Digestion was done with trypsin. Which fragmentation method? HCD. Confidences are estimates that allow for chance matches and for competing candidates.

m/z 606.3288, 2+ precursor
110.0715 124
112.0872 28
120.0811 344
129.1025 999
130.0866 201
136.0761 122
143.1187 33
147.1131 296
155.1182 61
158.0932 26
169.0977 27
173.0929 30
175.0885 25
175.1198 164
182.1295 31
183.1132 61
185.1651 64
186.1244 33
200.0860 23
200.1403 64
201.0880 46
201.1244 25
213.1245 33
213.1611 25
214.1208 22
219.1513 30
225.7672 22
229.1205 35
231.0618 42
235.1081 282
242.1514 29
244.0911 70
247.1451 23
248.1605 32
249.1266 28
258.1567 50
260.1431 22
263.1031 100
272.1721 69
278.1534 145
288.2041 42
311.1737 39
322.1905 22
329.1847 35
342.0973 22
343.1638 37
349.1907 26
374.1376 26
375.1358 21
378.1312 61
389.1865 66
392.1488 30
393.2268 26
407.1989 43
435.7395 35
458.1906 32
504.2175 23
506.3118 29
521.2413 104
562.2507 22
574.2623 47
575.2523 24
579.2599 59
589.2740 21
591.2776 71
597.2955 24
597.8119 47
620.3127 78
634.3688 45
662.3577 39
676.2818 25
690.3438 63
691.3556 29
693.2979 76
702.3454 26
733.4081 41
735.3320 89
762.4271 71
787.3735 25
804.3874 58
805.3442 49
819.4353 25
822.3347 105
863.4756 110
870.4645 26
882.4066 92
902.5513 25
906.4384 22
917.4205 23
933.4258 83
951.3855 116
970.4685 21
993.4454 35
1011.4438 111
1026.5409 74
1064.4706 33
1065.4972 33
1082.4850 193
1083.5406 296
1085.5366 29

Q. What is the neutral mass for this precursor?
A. With 1.00728 as the proton mass, (m/z − 1.00728) × 2 = 1210.643 Da.

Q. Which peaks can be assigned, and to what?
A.
- 175.1198: y1 +R
- 322.1905: y2 +F
- 393.2268: y3 +A
- 506.3118: y4 +L
- 634.3688: y5 +Q
- 762.4271: y6 +Q
- 863.4756: y7 +T
- 1026.5409: y8 +Y
- 186.1244: b2 +KG
- 349.1907: b3 +Y
- 819.4353: b7
- 158.0932: y1-NH3
- 169.0977: b2-NH3
- 597.8119: p-NH3^2+
- 521.2413: int YTQQ
- 112.0872: imm R-NH3
- 120.0811: imm F
- 136.0761: imm Y

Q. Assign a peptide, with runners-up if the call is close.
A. {"KGYTQQLAFR": "99%"}
Another precursor seems to contribute: DFEENGSMER [z=2] - b2 263.1031, b3 392.1488, y5 579.2599, y6 693.2979, y8 951.3855